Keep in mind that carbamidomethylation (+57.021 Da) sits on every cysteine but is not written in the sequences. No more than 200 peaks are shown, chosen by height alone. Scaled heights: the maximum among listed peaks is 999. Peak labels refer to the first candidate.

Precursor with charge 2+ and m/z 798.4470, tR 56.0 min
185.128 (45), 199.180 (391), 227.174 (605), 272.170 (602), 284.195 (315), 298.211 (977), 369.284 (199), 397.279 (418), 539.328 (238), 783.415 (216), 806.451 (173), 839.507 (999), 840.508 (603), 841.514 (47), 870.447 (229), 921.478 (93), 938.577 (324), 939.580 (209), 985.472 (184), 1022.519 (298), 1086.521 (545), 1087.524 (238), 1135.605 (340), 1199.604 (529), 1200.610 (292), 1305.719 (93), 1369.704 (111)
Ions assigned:
- 272.170: y2 +PR
- 539.328: y5 +PGI
- 783.415: y7 +PM[Oxidation]
- 870.447: y8 +S
- 284.195: b3 +IVA
- 806.451: y8-CH4SO
Candidate: IVAVLTESPM[Oxidation]PGIPR (0.80)
Precursor neutral mass: 1594.879 Da

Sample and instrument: Ancient dental calculus from individuals of the western Eurasian steppe, from the Eneolithic to the Late Bronze Age, was analysed by shotgun palaeoproteomics. The aim was to detect dietary milk proteins and their animal source, and to test whether dairying began at the start of the Early Bronze Age. Each run is one individual's calculus extract. Sample conditions: organism: Homo sapiens; material: dental calculus (ancient). The digestion used trypsin. Run on Q Exactive HF.